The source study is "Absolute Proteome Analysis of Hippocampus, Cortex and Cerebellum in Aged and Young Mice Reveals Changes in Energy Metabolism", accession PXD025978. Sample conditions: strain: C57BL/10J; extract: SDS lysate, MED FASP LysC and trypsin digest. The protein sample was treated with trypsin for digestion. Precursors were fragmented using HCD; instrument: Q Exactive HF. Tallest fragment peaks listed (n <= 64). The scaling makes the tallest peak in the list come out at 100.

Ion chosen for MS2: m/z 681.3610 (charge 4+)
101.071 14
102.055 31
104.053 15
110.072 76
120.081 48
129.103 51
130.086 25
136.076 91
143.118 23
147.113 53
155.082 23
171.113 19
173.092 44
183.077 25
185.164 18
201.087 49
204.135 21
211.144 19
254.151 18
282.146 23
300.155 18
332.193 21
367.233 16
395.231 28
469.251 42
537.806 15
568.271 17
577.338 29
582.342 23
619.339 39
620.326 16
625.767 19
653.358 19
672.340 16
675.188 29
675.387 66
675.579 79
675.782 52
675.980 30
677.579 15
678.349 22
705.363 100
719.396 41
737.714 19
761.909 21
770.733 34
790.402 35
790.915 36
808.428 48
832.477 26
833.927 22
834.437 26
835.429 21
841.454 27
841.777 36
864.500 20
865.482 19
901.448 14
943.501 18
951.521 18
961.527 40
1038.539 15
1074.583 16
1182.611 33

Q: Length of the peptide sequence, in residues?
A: 25 residues in total.

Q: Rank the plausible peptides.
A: {"EAVLVRVDSSSGLGDYLELHIHQGK": "high"}

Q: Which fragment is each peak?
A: 101.071 immonium Q | 102.055 a1 | 110.072 immonium H | 129.103 y1-H2O | 130.086 y1-NH3 | 136.076 immonium Y | 143.118 int(AV-CO) | 147.113 y1 | 171.113 int(AV) | 173.092 a2 | 183.077 b2-H2O | 201.087 b2 | 204.135 y2 | 282.146 b3-H2O | 300.155 b3 | 332.193 y3 | 395.231 b4-H2O | 469.251 y4 | 537.806 y9++ | 582.342 y5 | 619.339 y10++ | 705.363 y12++ | 719.396 y6 | 737.714 y20+++ | 761.909 y13++ | 770.733 y21+++ | 808.428 y22+++ | 832.477 y7 | 833.927 y15++ | 841.454 y23+++ | 864.500 b8-H2O | 865.482 b8-NH3 | 951.521 b9-H2O | 961.527 y8 | 1182.611 b12-H2O